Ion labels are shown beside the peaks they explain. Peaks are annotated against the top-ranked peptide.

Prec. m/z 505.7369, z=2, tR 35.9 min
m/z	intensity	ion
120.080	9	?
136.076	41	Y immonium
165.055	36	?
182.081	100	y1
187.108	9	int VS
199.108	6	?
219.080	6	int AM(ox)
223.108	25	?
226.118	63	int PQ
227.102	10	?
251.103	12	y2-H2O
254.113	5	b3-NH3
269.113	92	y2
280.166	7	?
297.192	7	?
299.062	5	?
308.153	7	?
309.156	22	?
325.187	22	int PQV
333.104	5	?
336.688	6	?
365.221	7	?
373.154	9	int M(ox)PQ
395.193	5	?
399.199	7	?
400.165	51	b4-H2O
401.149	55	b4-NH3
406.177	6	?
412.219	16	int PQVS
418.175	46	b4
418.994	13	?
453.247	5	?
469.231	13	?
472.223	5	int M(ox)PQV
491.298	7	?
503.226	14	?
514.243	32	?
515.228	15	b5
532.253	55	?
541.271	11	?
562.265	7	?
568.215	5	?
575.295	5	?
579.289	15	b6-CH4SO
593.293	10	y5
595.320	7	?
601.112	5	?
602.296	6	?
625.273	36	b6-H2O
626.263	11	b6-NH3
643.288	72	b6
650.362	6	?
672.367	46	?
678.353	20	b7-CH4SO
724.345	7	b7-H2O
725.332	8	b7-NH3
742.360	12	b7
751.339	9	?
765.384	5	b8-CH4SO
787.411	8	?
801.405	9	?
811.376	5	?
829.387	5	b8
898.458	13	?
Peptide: QAAM(ox)PQVSY (99%)
Mods: oxidation on M4; Molecular formula: C43H67N11O15S; Monoisotopic mass: 1009.4539 Da; Mass error: +5.3 ppm; Bonds covered: 5 of 8; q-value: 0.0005; From protein: Paraneoplastic antigen Ma1 (PNMA1, Q8ND90); Position in protein: 40-48; Measured neutral mass: 1009.459 Da; Order not shown by the fragments: Q1-M4

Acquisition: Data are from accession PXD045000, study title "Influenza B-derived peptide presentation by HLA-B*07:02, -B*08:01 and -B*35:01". The sample under study is from Homo sapiens. Sample conditions: strain: C1R.B*35:01; material: B-lymphoblastoid cells; genotype: transfected with HLA-B*35:01; treatment: uninfected; extract: HLA class I peptides immunopurified with W6/32 antibody; fraction: pool 4. The peptides under study were measured in the absence of a protease digestion step. Spectrometer: Q Exactive.